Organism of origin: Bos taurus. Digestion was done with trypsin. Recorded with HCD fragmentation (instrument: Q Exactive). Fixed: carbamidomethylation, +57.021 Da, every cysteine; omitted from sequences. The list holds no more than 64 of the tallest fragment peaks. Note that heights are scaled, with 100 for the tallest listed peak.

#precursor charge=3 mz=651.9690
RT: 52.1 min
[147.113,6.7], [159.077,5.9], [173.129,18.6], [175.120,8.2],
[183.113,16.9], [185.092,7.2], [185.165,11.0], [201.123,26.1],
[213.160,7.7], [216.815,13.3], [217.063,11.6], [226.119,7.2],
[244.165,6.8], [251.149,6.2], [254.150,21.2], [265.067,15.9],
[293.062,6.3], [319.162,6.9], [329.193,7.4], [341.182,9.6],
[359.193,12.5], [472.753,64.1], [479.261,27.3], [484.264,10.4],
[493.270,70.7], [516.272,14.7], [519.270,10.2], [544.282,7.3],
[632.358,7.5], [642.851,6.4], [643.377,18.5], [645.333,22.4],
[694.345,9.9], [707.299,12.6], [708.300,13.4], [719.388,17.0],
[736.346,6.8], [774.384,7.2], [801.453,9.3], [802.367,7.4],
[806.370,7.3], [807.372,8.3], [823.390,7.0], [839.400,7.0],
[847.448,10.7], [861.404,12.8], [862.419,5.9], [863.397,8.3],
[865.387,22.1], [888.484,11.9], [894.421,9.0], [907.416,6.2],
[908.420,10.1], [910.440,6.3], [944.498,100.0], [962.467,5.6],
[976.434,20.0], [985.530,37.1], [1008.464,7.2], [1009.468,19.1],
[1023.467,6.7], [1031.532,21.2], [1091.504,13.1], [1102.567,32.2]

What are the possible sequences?
- HLEVPCELDSETSQGPR: 99%

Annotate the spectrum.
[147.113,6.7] [?], [159.077,5.9] [?], [173.129,18.6] [?], [175.120,8.2] [y1],
[183.113,16.9] [?], [185.092,7.2] [?], [185.165,11.0] [?], [201.123,26.1] [?],
[213.160,7.7] [?], [216.815,13.3] [?], [217.063,11.6] [?], [226.119,7.2] [?],
[244.165,6.8] [?], [251.149,6.2] [b2], [254.150,21.2] [?], [265.067,15.9] [?],
[293.062,6.3] [?], [319.162,6.9] [?], [329.193,7.4] [y3], [341.182,9.6] [?],
[359.193,12.5] [?], [472.753,64.1] [?], [479.261,27.3] [b4], [484.264,10.4] [?],
[493.270,70.7] [?], [516.272,14.7] [?], [519.270,10.2] [?], [544.282,7.3] [y5],
[632.358,7.5] [?], [642.851,6.4] [?], [643.377,18.5] [?], [645.333,22.4] [y6],
[694.345,9.9] [?], [707.299,12.6] [?], [708.300,13.4] [?], [719.388,17.0] [?],
[736.346,6.8] [b6], [774.384,7.2] [y7], [801.453,9.3] [?], [802.367,7.4] [?],
[806.370,7.3] [?], [807.372,8.3] [?], [823.390,7.0] [?], [839.400,7.0] [?],
[847.448,10.7] [?], [861.404,12.8] [y8], [862.419,5.9] [?], [863.397,8.3] [?],
[865.387,22.1] [b7], [888.484,11.9] [?], [894.421,9.0] [?], [907.416,6.2] [?],
[908.420,10.1] [?], [910.440,6.3] [?], [944.498,100.0] [?], [962.467,5.6] [?],
[976.434,20.0] [y9], [985.530,37.1] [?], [1008.464,7.2] [?], [1009.468,19.1] [?],
[1023.467,6.7] [?], [1031.532,21.2] [?], [1091.504,13.1] [?], [1102.567,32.2] [?]
Probable co-eluting peptide: VTASPQSLCALR (2+, m/z 651.85): 201.123 b2, 359.193 b4, 519.270 y4, 632.358 y5, 719.388 y6, 847.448 y7, 944.498 y8, 1031.532 y9, 1102.567 y10